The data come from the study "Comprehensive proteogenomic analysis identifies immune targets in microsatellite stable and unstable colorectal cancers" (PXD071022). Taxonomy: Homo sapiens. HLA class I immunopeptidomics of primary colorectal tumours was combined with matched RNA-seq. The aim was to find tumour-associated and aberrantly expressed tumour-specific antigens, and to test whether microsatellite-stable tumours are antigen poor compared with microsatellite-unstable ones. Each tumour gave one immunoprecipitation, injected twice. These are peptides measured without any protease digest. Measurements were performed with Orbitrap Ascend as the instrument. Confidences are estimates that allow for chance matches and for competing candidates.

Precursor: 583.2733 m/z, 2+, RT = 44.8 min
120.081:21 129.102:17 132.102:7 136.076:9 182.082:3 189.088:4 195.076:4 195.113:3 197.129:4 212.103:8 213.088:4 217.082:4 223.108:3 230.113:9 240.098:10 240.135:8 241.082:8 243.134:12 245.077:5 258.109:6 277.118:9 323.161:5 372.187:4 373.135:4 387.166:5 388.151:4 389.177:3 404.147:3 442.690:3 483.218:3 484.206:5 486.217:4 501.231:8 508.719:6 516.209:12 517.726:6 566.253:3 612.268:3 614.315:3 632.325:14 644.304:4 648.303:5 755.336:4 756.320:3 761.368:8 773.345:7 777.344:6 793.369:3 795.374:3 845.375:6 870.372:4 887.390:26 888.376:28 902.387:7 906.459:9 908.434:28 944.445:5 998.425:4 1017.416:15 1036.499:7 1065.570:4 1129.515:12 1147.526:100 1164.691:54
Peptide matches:
1) QEFEKQDEL	99%
Theoretical neutral mass: 1164.5299 Da; Precursor mass error: +1.9 ppm; Intensity explained: 46%; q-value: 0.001; Observed mass: 1164.532 Da
Labelled peaks:
m/z 888.376: b7-NH3
m/z 908.434: y7
m/z 887.390: b7-H2O
m/z 120.081: immonium F
m/z 1017.416: b8-NH3
m/z 632.325: y5
m/z 243.134: y2-H2O
m/z 516.209: b4-H2O
m/z 240.098: b2-H2O
m/z 230.113: a2
m/z 277.118: internal EF
m/z 761.368: y6
m/z 501.231: internal EKQD
m/z 241.082: b2-NH3
m/z 132.102: y1
m/z 773.345: b6-NH3
m/z 517.726: b8²⁺
m/z 508.719: b8-H2O²⁺
m/z 258.109: b2
m/z 245.077: internal DE
m/z 387.166: b3-H2O
m/z 372.187: internal KQD
m/z 217.082: internal DE-CO
m/z 388.151: b3-NH3
m/z 644.304: b5-H2O
m/z 373.135: internal QDE
m/z 486.217: y4-H2O
m/z 614.315: y5-H2O